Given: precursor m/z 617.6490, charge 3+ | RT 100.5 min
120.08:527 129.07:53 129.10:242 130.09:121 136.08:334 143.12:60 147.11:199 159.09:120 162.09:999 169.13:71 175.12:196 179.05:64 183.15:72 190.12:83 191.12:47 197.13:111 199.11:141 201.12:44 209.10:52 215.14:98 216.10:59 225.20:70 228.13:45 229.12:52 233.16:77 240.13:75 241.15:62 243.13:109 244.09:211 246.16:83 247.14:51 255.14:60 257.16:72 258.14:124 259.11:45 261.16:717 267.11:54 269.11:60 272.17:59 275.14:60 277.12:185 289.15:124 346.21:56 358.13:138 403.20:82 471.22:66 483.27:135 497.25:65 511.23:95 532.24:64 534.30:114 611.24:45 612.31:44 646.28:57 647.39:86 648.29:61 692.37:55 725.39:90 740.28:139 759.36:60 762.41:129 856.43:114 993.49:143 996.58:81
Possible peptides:
* [+26.0157]-VYNENLVHMIEHAQK (confidence 0.85)
* something else (confidence 0.15)
PTMs: an acetaldehyde adduct on the N-terminus | Theoretical neutral mass: 1849.9145 Da | Matched intensity: 39% | Bonds covered: 12 of 14 | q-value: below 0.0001 | Protein's organism: Homo sapiens | Precursor neutral mass: 1849.925 Da | Stretches of unproven order: V1-Y2, A13-Q14
Annotation: 147.11 -> y1, 346.21 -> y3, 483.27 -> y4, 612.31 -> y5, 725.39 -> y6, 856.43 -> y7, 993.49 -> y8, 497.25 -> y8(2+), 289.15 -> b2, 403.20 -> b3, 532.24 -> b4, 646.28 -> b5, 759.36 -> b6, 129.10 -> y1-H2O, 130.09 -> y1-NH3, 257.16 -> y2-H2O, 258.14 -> y2-NH3, 261.16 -> a2, 358.13 -> NEN internal, 471.22 -> NENL internal, 511.23 -> HMIE internal, 136.08 -> imm Y

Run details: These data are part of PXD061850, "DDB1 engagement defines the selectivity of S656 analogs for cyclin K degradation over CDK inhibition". The analysed material came from Homo sapiens. Recorded for this sample: strain: OCI-AML5; material: cells. Cleavage enzyme: trypsin. Fragmentation was carried out by HCD, with Q Exactive HF as the instrument.